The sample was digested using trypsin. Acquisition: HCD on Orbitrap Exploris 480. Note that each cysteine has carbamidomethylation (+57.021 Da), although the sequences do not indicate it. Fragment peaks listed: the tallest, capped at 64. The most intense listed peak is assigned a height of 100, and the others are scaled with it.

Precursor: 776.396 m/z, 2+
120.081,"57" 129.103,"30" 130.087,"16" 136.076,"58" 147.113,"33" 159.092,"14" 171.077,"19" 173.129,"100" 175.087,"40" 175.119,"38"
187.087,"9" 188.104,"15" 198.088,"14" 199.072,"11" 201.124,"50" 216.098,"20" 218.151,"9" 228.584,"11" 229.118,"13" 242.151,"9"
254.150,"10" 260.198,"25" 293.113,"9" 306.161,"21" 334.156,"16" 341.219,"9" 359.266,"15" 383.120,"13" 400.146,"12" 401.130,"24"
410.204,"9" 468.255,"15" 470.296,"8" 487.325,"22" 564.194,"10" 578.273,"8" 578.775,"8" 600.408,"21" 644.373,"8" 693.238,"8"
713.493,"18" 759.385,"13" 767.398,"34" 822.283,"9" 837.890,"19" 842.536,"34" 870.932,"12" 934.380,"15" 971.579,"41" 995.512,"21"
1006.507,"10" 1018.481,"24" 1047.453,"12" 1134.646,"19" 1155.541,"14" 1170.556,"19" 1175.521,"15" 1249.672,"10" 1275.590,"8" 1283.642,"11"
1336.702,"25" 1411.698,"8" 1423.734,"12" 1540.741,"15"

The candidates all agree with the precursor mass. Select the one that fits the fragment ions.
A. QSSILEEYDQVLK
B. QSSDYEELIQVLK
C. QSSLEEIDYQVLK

Option B: QSSDYEELIQVLK.

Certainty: 0.99
Annotated peaks: 129.103 (y1-H2O), 130.087 (y1-NH3), 136.076 (imm Y), 147.113 (y1), 188.104 (a2), 198.088 (b2-H2O), 199.072 (b2-NH3), 216.098 (b2), 242.151 (int. IQ), 260.198 (y2), 293.113 (int. YE), 341.219 (int. IQV), 359.266 (y3), 400.146 (b4-H2O), 401.130 (b4-NH3), 470.296 (y4-NH3), 487.325 (y4), 564.194 (b5-NH3), 600.408 (y5), 693.238 (b6-NH3), 713.493 (y6), 767.398 (p-H2O 2+), 822.283 (b7-NH3), 842.536 (y7), 934.380 (b8-H2O), 971.579 (y8), 1134.646 (y9), 1175.521 (b10-H2O), 1249.672 (y10), 1336.702 (y11), 1423.734 (y12)
Probably mixed in: SILGTLTVEQIYQDRDQFAK, charge 3, m/z 775.74; its peaks: 201.124 (b2), 218.151 (y2), 1170.556 (y9), 1283.642 (y10), 1411.698 (y11), 1540.741 (y12)